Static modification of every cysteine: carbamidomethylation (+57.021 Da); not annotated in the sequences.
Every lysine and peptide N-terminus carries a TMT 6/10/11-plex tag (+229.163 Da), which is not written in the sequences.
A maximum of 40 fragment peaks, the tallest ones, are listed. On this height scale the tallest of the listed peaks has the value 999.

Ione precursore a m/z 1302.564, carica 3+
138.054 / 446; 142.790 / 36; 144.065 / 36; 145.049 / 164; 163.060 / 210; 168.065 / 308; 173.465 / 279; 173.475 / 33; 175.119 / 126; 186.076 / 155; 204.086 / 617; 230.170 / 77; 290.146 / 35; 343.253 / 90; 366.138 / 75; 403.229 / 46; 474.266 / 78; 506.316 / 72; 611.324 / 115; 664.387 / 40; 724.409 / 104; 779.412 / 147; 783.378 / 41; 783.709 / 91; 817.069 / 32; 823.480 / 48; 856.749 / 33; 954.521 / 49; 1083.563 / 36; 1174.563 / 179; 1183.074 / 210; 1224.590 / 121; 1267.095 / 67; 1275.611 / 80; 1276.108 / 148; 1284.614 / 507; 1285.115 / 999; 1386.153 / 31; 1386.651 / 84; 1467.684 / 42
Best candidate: LYGTDCN[Glycan:HexNAc2Hex7]QTEMVIHAIDR
Assignment confidence: 0.90
Calculated mass: 3904.6690 Da
Explained intensity: 75%
Source protein: glucan endo-1,3-beta-D-glucosidase (CTHT_0003990, G0RZS2)
Species: Chaetomium thermophilum
Observed mass: 3904.670 Da
Assigned peaks:
m/z 138.05: oxonium HexNAc fragment
m/z 144.07: oxonium HexNAc fragment
m/z 168.07: oxonium HexNAc-2H2O
m/z 175.12: y(1)
m/z 186.08: oxonium HexNAc-H2O
m/z 204.09: oxonium HexNAc
m/z 230.17: intact tag
m/z 290.15: y(2)
m/z 343.25: b(1)
m/z 366.14: oxonium HexHexNAc
m/z 403.23: y(3)
m/z 474.27: y(4)
m/z 506.32: b(2)
m/z 611.32: y(5)
m/z 664.39: b(4)
m/z 724.41: y(6)
m/z 779.41: b(5)
m/z 823.48: y(7)
m/z 856.75: Y1 3+
m/z 954.52: y(8)
m/z 1083.56: y(9)
m/z 1183.07: Y0 2+
m/z 1284.61: Y1 2+
m/z 1285.12: Y1 2+ iso1
m/z 1386.15: Y2 2+
m/z 1386.65: Y2 2+ iso1

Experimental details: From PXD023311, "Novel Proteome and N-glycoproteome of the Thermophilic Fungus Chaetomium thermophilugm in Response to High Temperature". In terms of species, the sample is from Thermochaetoides thermophila. Sample details: strain: CGMCC 3.17990; material: mycelium; medium: CCM medium; time: 3 days growth; temperature: 30, 50 and 55 °C mixed in one TMT set; fraction: 13. The proteins underwent trypsin digestion. Measured on Q Exactive Plus (HCD).